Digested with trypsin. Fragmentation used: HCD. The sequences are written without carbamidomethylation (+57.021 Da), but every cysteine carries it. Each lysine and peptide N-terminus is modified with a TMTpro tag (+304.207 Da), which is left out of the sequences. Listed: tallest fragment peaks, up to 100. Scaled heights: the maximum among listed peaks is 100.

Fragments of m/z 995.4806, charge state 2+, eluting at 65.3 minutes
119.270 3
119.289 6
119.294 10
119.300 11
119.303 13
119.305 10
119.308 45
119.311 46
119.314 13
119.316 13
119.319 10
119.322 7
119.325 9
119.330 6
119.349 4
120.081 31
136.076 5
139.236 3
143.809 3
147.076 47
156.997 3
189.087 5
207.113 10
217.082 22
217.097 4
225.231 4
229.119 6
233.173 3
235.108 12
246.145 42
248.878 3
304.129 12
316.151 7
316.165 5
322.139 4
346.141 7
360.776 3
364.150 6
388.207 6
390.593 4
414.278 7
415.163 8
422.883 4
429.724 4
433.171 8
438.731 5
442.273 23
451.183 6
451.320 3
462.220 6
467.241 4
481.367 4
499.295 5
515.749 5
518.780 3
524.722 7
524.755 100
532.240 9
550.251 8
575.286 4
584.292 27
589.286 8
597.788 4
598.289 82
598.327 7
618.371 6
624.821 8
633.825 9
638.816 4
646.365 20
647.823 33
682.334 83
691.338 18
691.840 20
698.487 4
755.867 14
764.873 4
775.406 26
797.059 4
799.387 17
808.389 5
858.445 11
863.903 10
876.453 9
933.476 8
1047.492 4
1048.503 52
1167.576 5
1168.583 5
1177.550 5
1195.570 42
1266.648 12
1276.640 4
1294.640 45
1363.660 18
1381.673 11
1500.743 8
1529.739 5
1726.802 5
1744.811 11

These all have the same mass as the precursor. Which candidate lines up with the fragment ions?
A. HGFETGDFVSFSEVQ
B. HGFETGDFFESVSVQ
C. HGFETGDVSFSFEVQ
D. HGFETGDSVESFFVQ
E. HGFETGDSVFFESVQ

HGFETGDFVSFSEVQ (A). Tally of matched b and y ions: 20 for A, 13 for B, 14 for C, 14 for D and 15 for E.

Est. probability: 0.99
Annotation: y(1) 147.076, y(2) 246.145, y(4) 462.220, b(1) 442.273, b(2) 499.295, b(3) 646.365, b(4) 775.406, b(5) 876.453, b(6) 933.476, b(7) 1048.503, b(7)^2 524.755, b(8) 1195.570, b(8)^2 598.289, b(9) 1294.640, b(9)^2 647.823, b(10) 1381.673, b(10)^2 691.338, b(11)^2 764.873, b(12)^2 808.389, b(13) 1744.811, y(2)-NH3 229.119, b(5)-H2O 858.445, b(7)-H2O^2 515.749, b(8)-H2O 1177.550, b(8)-H2O^2 589.286, b(9)-H2O^2 638.816, b(10)-H2O 1363.660, b(10)-H2O^2 682.334, b(11)-H2O^2 755.867, b(12)-H2O^2 799.387, b(13)-H2O 1726.802, b(13)-H2O^2 863.903, a(1) 414.278, a(3) 618.371, a(8) 1167.576, a(9) 1266.648, internal-SE-CO 189.087, internal-SF-CO 207.113, internal-SE 217.082, internal-SF-H2O 217.097, internal-SF 235.108, internal-SFS-H2O 304.129, internal-SEV 316.151, internal-SFS 322.139, internal-FSE-H2O 346.141, internal-FSE 364.150, internal-SFSE 451.183, imm F 120.081, b(10)^2+i 691.840, a(8)+i 1168.583